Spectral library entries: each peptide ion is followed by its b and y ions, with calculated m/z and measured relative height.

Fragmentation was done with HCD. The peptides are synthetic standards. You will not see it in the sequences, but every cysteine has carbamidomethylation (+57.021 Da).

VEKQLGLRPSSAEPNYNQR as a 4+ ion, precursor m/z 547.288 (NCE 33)
> 175.1190 130 [y1]
> 229.1183 150 [b2]
> 290.6455 60 [y4++]
> 303.1775 160 [y2]
> 357.2133 40 [b3]
> 396.1934 999 [y6++]
> 399.2313 20 [b11+++]
> 417.2205 579 [y3]
> 462.7849 30 [b8++]
> 485.2718 190 [b4]
> 554.8273 40 [b10++]
> 580.2838 829 [y4]
> 590.6442 10 [b16+++]
> 598.3559 390 [b5]
> 633.8619 460 [b12++]
> 655.3774 20 [b6]
> 694.3267 649 [y5]
> 698.3832 559 [b13++]
> 746.9095 20 [b14++]
> 768.4614 30 [b7]
> 791.3795 729 [y6]
> 803.9310 80 [b15++]
> 915.4663 10 [y16++]
> 920.4221 10 [y7]
> 924.5625 80 [b8]
> 1266.7164 20 [b12]

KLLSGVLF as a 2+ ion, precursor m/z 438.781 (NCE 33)
> 166.0863 999 [y1]
> 242.1863 40 [b2]
> 279.1703 220 [y2]
> 355.2704 120 [b3]
> 442.3024 90 [b4]
> 499.3239 160 [b5]
> 598.3923 789 [b6]
> 711.4763 200 [b7]

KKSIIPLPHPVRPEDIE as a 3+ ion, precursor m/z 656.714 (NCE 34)
> 129.1022 619 [b2++]
> 148.0604 160 [y1]
> 257.1972 140 [b2]
> 261.1445 20 [y2]
> 334.2287 50 [b6++]
> 344.2292 20 [b3]
> 390.7707 40 [b7++]
> 439.2971 30 [b8++]
> 457.3133 30 [b4]
> 477.7482 30 [y8++]
> 507.8266 40 [b9++]
> 546.2776 90 [y9++]
> 570.3973 110 [b5]
> 594.8040 280 [y10++]
> 602.2668 40 [y5]
> 651.3461 40 [y11++]
> 667.4501 60 [b6]
> 699.8724 250 [y12++]
> 756.4145 70 [y13++]
> 780.5342 190 [b7]
> 854.4988 10 [b15++]
> 856.4725 100 [y15++]
> 857.4363 60 [y7]
> 877.5870 20 [b8]
> 920.5200 80 [y16++]
> 954.4891 999 [y8]
> 1014.6459 10 [b9]
> 1091.5480 100 [y9]
> 1188.6007 290 [y10]
> 1301.6848 40 [y11]
> 1398.7375 170 [y12]

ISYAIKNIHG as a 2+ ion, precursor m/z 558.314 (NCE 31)
> 201.1234 300 [b2]
> 213.0982 450 [y2]
> 326.1823 60 [y3]
> 341.2057 50 [y6++]
> 364.1867 110 [b3]
> 376.7243 140 [y7++]
> 435.2238 260 [b4]
> 440.2252 190 [y4]
> 458.2560 839 [y8++]
> 501.7720 999 [y9++]
> 520.7980 180 [b9++]
> 548.3079 50 [b5]
> 568.3202 450 [y5]
> 681.4042 360 [y6]
> 752.4413 450 [y7]
> 790.4457 130 [b7]
> 903.5298 200 [b8]
> 915.5047 320 [y8]
> 1002.5367 270 [y9]

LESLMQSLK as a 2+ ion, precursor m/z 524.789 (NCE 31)
> 147.1128 50 [y1]
> 243.1339 370 [b2]
> 260.1969 30 [y2]
> 330.1660 80 [b3]
> 347.2289 120 [y3]
> 475.2875 100 [y4]
> 606.3279 250 [y5]
> 719.4120 120 [y6]
> 806.4440 999 [y7]
> 935.4866 240 [y8]

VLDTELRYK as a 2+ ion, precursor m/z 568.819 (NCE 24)
> 147.1128 40 [y1]
> 213.1598 320 [b2]
> 310.1761 50 [y2]
> 328.1867 170 [b3]
> 405.2294 70 [y6++]
> 414.2347 20 [b7++]
> 429.2344 30 [b4]
> 462.7429 290 [y7++]
> 466.2773 50 [y3]
> 519.2849 400 [y8++]
> 558.2770 40 [b5]
> 579.3613 150 [y4]
> 708.4039 110 [y5]
> 809.4516 280 [y6]
> 827.4622 50 [b7]
> 924.4785 999 [y7]
> 990.5255 70 [b8]
> 1037.5626 130 [y8]

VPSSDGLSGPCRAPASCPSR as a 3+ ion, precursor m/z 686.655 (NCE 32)
> 175.1190 38 [y1]
> 197.1284 103 [b2]
> 284.1605 38 [b3]
> 486.2195 38 [b5]
> 519.2344 38 [y4]
> 629.7926 38 [y11++]
> 658.3033 179 [y12++]
> 677.3035 64 [y6]
> 701.8193 307 [y13++]
> 758.3614 115 [y14++]
> 774.3563 64 [y7]
> 786.8721 564 [y15++]
> 844.3856 243 [y16++]
> 845.3934 128 [y8]
> 887.9016 449 [y17++]
> 931.4176 999 [y18++]
> 979.9440 295 [y19++]

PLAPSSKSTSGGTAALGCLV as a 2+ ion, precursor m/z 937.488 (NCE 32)
> 211.1441 939 [b2]
> 231.1703 300 [y2]
> 282.1812 999 [b3]
> 379.2340 60 [b4]
> 391.2010 140 [y3]
> 448.2224 50 [y4]
> 466.2660 50 [b5]
> 553.2980 70 [b6]
> 561.3065 100 [y5]
> 586.3013 90 [b13++]
> 621.8199 230 [b14++]
> 632.3436 60 [y6]
> 657.3384 390 [b15++]
> 681.3930 90 [b7]
> 704.8586 50 [y15++]
> 713.8804 80 [b16++]
> 742.3912 70 [b17++]
> 768.4250 70 [b8]
> 796.9011 70 [y17++]
> 869.4727 70 [b9]
> 956.5048 50 [b10]
> 1005.5034 30 [y11]
> 1070.5476 40 [b12]
> 1171.5953 100 [b13]
> 1242.6324 150 [b14]
> 1313.6696 250 [b15]
> 1426.7537 120 [b16]
> 1483.7751 90 [b17]
> 1592.7948 140 [y17]
> 1663.8319 50 [y18]

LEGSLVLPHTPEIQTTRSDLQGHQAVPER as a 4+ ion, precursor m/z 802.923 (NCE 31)
> 175.1190 161 [y1]
> 243.1339 279 [b2]
> 300.1554 86 [b3]
> 387.1874 172 [b4]
> 401.2143 172 [y3]
> 418.7223 32 [y7++]
> 447.2330 32 [y8++]
> 500.2827 129 [y4]
> 567.8044 43 [y10++]
> 571.3198 204 [y5]
> 599.3399 107 [b6]
> 625.3178 64 [y11++]
> 646.0047 32 [y17+++]
> 699.3784 140 [y6]
> 712.4240 32 [b7]
> 721.3698 129 [y19+++]
> 755.0524 129 [y20+++]
> 797.4083 64 [y14++]
> 800.7386 150 [y21+++]
> 833.0896 376 [y22+++]
> 836.4373 32 [y7]
> 837.4381 32 [b23+++]
> 847.9321 32 [y15++]
> 870.7843 97 [y23+++]
> 893.4588 32 [y8]
> 903.8071 43 [y24+++]
> 911.9614 32 [y16++]
> 941.5018 32 [y25+++]
> 968.5034 107 [y17++]
> 970.5125 21 [y26+++]
> 989.5196 118 [y27+++]
> 1021.5174 21 [y9]
> 1032.5338 75 [y28+++]
> 1038.0420 32 [b19++]
> 1081.5510 999 [y19++]
> 1132.0750 387 [y20++]
> 1134.6014 97 [y10]
> 1200.6044 129 [y21++]
> 1249.1307 419 [y22++]
> 1249.6284 580 [y11]
> 1305.6727 64 [y23++]
> 1336.6604 21 [y12]

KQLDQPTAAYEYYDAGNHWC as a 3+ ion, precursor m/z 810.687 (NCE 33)
> 179.0485 999 [y1]
> 365.1278 210 [y2]
> 370.2449 105 [b3]
> 406.2191 53 [b7++]
> 441.7376 79 [b8++]
> 477.2562 158 [b9++]
> 485.2718 158 [b4]
> 502.1867 368 [y3]
> 558.7878 53 [b10++]
> 613.3304 315 [b5]
> 616.2296 79 [y4]
> 673.2511 289 [y5]
> 710.3832 53 [b6]
> 744.2882 447 [y6]
> 859.3152 552 [y7]
> 882.4680 289 [b8]
> 953.5051 631 [b9]
> 1022.3785 342 [y8]
> 1116.5684 131 [b10]
> 1185.4418 158 [y9]
> 1245.6110 184 [b11]
> 1314.4844 53 [y10]
> 1408.6743 53 [b12]

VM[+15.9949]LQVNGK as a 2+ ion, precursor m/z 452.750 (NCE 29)
> 147.1128 180 [y1]
> 204.1343 160 [y2]
> 247.1111 470 [b2]
> 318.1772 270 [y3]
> 360.1952 30 [b3]
> 403.2155 130 [y7++]
> 417.2456 270 [y4]
> 488.2537 110 [b4]
> 545.3042 230 [y5]
> 587.3221 30 [b5]
> 658.3882 999 [y6]
> 805.4236 260 [y7]

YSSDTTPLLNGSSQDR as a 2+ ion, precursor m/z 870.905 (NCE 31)
> 175.1190 50 [y1]
> 251.1026 80 [b2]
> 453.1616 60 [b4]
> 505.2365 40 [y4]
> 543.7805 80 [y10++]
> 554.2093 30 [b5]
> 594.3044 30 [y11++]
> 649.2900 120 [y6]
> 655.2570 30 [b6]
> 763.3329 230 [y7]
> 876.4170 160 [y8]
> 989.5010 60 [y9]
> 1086.5538 999 [y10]
> 1187.6014 120 [y11]
> 1288.6492 60 [y12]
> 1403.6761 10 [y13]
> 1490.7081 10 [y14]